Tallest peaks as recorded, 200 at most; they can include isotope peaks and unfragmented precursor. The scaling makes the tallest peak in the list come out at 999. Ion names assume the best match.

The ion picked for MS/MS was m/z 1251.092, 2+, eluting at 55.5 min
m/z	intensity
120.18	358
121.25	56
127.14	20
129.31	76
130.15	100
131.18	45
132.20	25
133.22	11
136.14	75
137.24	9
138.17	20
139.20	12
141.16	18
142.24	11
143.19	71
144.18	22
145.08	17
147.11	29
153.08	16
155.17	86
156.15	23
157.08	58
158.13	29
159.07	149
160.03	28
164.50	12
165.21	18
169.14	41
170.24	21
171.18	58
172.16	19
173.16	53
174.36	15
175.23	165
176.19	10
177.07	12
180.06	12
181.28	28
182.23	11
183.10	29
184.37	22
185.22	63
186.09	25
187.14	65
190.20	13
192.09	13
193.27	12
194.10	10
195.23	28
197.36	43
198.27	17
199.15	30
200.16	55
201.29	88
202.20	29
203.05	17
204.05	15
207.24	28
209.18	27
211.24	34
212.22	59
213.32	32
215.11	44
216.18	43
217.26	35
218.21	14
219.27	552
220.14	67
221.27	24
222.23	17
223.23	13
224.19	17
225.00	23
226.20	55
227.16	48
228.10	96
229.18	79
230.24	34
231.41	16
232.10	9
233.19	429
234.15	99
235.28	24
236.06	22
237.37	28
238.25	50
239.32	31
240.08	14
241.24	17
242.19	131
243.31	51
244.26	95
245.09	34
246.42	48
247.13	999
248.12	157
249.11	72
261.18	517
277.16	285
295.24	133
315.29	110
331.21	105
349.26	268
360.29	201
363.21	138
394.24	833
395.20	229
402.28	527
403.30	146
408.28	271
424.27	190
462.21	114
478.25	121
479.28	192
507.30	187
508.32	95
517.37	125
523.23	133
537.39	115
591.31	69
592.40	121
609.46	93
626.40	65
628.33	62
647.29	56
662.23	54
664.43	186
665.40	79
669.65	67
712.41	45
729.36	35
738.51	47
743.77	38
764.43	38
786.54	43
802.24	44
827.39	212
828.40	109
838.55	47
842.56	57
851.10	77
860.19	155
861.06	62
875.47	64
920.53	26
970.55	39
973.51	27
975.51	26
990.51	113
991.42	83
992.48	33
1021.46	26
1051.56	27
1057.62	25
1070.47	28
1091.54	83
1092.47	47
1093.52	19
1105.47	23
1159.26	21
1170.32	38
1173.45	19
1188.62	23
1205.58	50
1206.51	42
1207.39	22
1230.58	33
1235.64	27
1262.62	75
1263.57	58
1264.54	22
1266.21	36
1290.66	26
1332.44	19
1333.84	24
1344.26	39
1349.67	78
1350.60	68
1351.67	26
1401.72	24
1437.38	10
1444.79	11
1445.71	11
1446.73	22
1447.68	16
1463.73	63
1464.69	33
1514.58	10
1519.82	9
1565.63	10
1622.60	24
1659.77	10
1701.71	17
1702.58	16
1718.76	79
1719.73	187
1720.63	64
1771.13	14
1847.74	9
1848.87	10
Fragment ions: 175.23: y_1+ +R, 402.28: y_3+ +NL, 517.37: y_4+ +D, 664.43: y_5+ +F, 827.39: y_6+ +Y, 990.51: y_7+ +Y, 1091.54: y_8+ +T, 1205.58: y_9+ +N, 1262.62: y_10+ +G, 1349.67: y_11+ +S, 1463.73: y_12+ +N, 1718.76: y_15+ +PGT, 860.19: y_15++, 247.13: b_2+ +FV, 394.24: b_3+ +F, 507.30: b_4+ +L, 157.08: y_1-H2O+, 647.29: y_5-NH3+, 973.51: y_7-NH3+, 1188.62: y_9-NH3+, 1446.73: y_12-NH3+, 219.27: a_2+, 479.28: a_4+, 626.40: a_5+, 136.14: imm. Y, 395.20: b_3+ M+1, 403.30: y_3+ M+1, 665.40: y_5+ M+1, 828.40: y_6+ M+1, 991.42: y_7+ M+1, 1092.47: y_8+ M+1, 1206.51: y_9+ M+1, 1263.57: y_10+ M+1, 1350.60: y_11+ M+1, 1447.68: y_12-NH3+ M+1, 1464.69: y_12+ M+1
First choice: FVFLFEPGTNSGNTYYFDNLR, firm, 99%
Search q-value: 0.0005
Observed mass: 2500.169 Da

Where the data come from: Organism: Flavobacterium sp. 316. Conditions of this sample: strain: DSM2064 (UW101); treatment: phosphate replete; dose: 1.4 mM KH2PO4; medium: Minimal A medium with glucose. Protein cleavage by trypsin. MS/MS acquired on Orbitrap Fusion ETD. Fragments were measured at unit resolution, so match them within 0.5 m/z.